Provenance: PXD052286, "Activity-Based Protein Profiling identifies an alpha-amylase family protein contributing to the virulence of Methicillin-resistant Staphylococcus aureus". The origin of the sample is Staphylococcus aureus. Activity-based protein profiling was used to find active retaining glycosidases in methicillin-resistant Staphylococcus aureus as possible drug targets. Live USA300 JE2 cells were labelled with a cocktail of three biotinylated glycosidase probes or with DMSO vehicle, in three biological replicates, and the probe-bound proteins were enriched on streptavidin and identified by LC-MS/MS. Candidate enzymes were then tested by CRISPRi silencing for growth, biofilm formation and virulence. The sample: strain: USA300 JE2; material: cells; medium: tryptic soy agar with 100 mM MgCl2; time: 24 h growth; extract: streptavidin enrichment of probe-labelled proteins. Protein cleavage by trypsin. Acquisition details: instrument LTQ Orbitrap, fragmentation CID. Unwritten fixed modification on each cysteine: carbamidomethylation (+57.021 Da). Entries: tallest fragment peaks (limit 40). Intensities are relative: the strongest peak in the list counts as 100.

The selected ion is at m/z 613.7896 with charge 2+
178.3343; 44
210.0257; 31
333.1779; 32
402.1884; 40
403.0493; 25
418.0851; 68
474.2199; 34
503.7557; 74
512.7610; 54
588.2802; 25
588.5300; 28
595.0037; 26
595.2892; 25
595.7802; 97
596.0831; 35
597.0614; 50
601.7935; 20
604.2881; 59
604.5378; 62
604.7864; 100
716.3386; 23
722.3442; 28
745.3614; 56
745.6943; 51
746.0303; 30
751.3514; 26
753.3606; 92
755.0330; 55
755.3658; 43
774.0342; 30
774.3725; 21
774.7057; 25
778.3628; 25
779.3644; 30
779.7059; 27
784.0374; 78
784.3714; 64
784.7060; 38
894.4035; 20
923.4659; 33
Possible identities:
  DSTGICFIGEK, highly likely, 90%
PTMs: only the fixed ones
Precursor mass error: -0.2 ppm
Intensity explained: 26%
Source protein: tRNA-specific 2-thiouridylase MnmA (mnmA, Q931Q6)
Residues: 194-204
Organism: Staphylococcus aureus
Observed mass: 1225.565 Da
Residues whose order the peaks leave open: D1-S2, G4-I5, C6-I8, G9-K11
Marked peaks:
| m/z | ion |
|---|---|
| 333.1779 | y3 |
| 474.2199 | b5 |
| 503.7557 | y9-H2O(2+) |
| 512.7610 | y9(2+) |
| 604.7864 | prec-H2O(2+) |
| 753.3606 | y6 |
| 894.4035 | b8 |
| 923.4659 | y8 |